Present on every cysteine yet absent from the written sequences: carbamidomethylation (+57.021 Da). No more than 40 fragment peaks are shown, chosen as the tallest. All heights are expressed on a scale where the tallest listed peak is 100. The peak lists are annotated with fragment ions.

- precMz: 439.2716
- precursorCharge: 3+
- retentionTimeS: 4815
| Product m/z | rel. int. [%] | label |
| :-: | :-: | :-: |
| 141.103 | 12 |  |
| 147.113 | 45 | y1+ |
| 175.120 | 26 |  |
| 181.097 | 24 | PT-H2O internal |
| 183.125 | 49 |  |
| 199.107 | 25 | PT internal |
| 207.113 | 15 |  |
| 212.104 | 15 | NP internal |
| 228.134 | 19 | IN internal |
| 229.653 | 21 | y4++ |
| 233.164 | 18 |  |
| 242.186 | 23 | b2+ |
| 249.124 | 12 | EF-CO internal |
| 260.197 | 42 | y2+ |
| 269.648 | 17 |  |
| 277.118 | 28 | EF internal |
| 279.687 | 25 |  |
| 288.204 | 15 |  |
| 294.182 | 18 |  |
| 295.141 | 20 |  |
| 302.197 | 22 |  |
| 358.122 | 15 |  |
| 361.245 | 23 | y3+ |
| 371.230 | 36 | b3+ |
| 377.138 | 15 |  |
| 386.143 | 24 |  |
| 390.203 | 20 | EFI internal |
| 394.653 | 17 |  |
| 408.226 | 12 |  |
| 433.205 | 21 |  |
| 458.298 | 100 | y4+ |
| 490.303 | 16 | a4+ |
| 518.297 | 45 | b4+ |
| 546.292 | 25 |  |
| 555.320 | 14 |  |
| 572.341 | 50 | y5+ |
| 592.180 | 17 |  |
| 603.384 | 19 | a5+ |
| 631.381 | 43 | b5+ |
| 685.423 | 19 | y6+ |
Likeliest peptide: LKEFIINPTLK
Reliability: uncertain, 50%
Also possible: LKEFIINPTIK [uncertain, 50%]
Leucine and isoleucine cannot be told apart here.
Precursor neutral mass: 1314.793 Da

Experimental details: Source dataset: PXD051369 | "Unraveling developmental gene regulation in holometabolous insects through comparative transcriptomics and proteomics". The sample was prepared from Bombyx mori. Sample details: material: whole animal; time: egg, freshly laid (white); stage: egg. Digested with trypsin. Instrument used: Orbitrap Exploris 480. Fragmentation used: HCD.